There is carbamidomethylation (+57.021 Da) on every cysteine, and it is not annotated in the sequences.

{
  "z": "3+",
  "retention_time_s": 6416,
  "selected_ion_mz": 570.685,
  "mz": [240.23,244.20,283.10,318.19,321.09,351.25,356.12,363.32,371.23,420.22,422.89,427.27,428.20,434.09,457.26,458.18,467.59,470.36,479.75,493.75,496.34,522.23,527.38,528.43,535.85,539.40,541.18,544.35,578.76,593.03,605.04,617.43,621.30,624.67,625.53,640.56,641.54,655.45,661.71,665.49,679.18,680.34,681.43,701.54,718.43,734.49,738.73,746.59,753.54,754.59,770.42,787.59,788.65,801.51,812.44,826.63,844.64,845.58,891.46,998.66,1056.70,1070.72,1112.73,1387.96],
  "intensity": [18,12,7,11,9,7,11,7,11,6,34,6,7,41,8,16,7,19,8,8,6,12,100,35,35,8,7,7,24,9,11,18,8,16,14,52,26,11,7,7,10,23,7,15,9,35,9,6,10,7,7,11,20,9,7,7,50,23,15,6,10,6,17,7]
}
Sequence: SVARLLLQAGKAGLQGK
Confidence in the match: 90%
Mods: none; Formula: C75H136N24O21; Calculated monoisotopic mass: 1709.0312 Da; Intensity explained: 42%; Source protein: rRNA methyltransferase 1, mitochondrial (MRM1, Q6IN84); Location: 68-84; Protein's organism: Homo sapiens; Neutral mass: 1709.033 Da
Peaks accounted for: 701.54 y7 | 351.25 y7++ | 479.75 y10++ | 1070.72 y11 | 535.85 y11++ | 527.38 b5 | 640.56 b6 | 321.09 b6++ | 753.54 b7 | 605.04 b12++ | 422.89 b13+++ | 522.23 b16+++ | 427.27 y4-H2O | 428.20 y4-NH3 | 240.23 b3-H2O | 496.34 b10-H2O++ | 624.67 b13-H2O++ | 528.43 b5 isotope | 641.54 b6 isotope

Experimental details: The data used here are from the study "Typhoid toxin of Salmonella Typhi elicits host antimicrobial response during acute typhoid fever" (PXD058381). Sample: Homo sapiens. Sample conditions: material: blood plasma, immunodepleted of 14 abundant proteins. Peptides were produced with trypsin as the protease. The measurements used LTQ Orbitrap Elite as the mass spectrometer and CID for fragmentation. MS2 resolution: low (0.5 m/z tolerance).